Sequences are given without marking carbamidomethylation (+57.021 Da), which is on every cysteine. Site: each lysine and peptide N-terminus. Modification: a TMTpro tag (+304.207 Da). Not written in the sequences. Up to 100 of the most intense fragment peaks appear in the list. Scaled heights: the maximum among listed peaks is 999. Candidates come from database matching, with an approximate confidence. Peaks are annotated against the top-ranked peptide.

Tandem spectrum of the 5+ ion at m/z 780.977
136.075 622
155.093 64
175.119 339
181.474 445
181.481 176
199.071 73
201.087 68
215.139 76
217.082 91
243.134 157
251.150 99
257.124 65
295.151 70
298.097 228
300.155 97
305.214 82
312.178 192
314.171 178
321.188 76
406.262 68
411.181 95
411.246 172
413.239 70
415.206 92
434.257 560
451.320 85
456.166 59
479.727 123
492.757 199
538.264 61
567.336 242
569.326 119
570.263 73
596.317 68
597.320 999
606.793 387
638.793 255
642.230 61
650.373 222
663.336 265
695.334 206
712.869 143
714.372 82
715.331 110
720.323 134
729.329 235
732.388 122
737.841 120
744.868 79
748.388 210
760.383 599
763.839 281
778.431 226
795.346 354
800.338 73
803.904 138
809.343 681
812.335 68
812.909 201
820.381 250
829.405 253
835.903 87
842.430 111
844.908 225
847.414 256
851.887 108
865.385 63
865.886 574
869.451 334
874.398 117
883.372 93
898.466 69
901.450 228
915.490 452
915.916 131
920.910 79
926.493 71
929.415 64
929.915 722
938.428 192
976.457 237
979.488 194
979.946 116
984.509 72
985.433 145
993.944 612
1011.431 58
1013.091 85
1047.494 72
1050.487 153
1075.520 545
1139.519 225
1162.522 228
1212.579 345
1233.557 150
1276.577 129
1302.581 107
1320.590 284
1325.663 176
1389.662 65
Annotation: 175.119 (y1 +R) | 312.178 (y2 +H) | 411.246 (y3 +V) | 567.336 (y5 +GV) | 714.372 (y6 +M[+15.9949]) | 842.430 (y7 +Q) | 979.488 (y8 +H) | 1139.519 (y9 +C) | 570.263 (y9^2) | 1276.577 (y10 +H) | 638.793 (y10^2) | 1389.662 (y11 +L) | 695.334 (y11^2) | 744.868 (y12^2 +V) | 844.908 (y14^2 +EA) | 901.450 (y15^2 +L) | 434.257 (b1 +E) | 597.320 (b2 +Y) | 760.383 (b3 +Y) | 847.414 (b4 +S) | 976.457 (b5 +E) | 1047.494 (b6 +A) | 1162.522 (b7 +D) | 1233.557 (b8 +A) | 1320.590 (b9 +S) | 729.329 (b10^2 +H) | 809.343 (b11^2 +C) | 865.886 (b12^2 +I) | 929.915 (b13^2 +Q) | 993.944 (b14^2 +Q) | 1050.487 (b15^2 +I) | 295.151 (y2-17) | 650.373 (y6-64) | 778.431 (y7-64) | 915.490 (y8-64) | 1075.520 (y9-64) | 538.264 (y9-64^2) | 1212.579 (y10-64) | 606.793 (y10-64^2) | 1325.663 (y11-64) | 663.336 (y11-64^2) | 712.869 (y12-64^2) | 812.909 (y14-64^2) | 835.903 (y14-18^2) | 869.451 (y15-64^2) | 829.405 (b4-18) | 1302.581 (b9-18) | 720.323 (b10-18^2) | 800.338 (b11-18^2) | 920.910 (b13-18^2) | 985.433 (b14-17^2) | 406.262 (a1) | 569.326 (a2) | 732.388 (a3) | 199.071 (SE-18 internal) | 201.087 (EA internal) | 215.139 (LE-28 internal) | 217.082 (SE internal) | 243.134 (LE internal) | 251.150 (LH internal) | 257.124 (QQ internal) | 298.097 (HC internal) | 300.155 (EAV internal) | 314.171 (LEA internal) | 411.181 (HCI internal) | 413.239 (LEAV internal) | 456.166 (ASHC internal) | 136.075 (imm(Y)) | 305.214 (whole tag)
Candidate: EYYSEADASHCIQQILEAVLHCHQM[+15.9949]GVVHR
Probability correct: 99%
Mods: oxidation on M25
Molecular formula: C161[13C]7H259N47[15N]2O52S3
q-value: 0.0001

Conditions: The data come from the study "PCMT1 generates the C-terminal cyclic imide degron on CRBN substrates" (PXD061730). The study covers Homo sapiens and Mus musculus. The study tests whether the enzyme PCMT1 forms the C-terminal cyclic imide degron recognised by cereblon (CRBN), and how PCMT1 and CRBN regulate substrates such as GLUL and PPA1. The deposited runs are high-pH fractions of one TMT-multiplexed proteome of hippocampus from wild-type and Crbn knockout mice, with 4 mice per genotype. Sample details: run type: fraction series; material: hippocampus; tmt channels: wild type and Crbn knockout mice (4 each); fraction: 7. Digested with trypsin. Spectra were acquired by HCD fragmentation; the instrument was Orbitrap Eclipse.